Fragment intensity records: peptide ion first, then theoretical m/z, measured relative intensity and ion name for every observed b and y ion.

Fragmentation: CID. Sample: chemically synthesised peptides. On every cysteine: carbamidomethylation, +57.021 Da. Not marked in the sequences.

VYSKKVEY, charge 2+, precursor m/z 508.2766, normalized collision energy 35
182.08 80 y1
263.14 200 b2
311.12 20 y2
350.17 40 b3
377.21 230 y6++
417.74 120 b7++
458.74 629 y7++
538.29 90 y4
606.36 50 b5
666.38 90 y5
705.43 100 b6
753.41 999 y6
834.47 130 b7
916.48 70 y7

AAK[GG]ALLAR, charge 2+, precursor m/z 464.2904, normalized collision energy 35
175.12 70 y1
228.63 20 b4++
246.16 190 y2
359.24 290 y3
385.22 549 b3
393.25 999 y6++
428.77 200 y7++
456.26 140 b4
472.32 270 y4
543.36 829 y5
569.34 160 b5
682.42 130 b6
753.46 80 b7
785.50 80 y6

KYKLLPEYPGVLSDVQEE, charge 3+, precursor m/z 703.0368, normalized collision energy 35
277.10 40 y2
323.72 30 b5++
405.16 30 y3
436.77 20 b7++
504.23 20 y4
518.30 110 b8++
619.26 10 y5
644.87 250 b11++
646.43 180 b5
744.93 60 b13++
802.44 130 b14++
819.37 120 y7
851.97 400 b15++
908.47 10 y16++
916.00 999 b16++
918.44 20 y8
980.52 759 b17++
1072.52 60 y10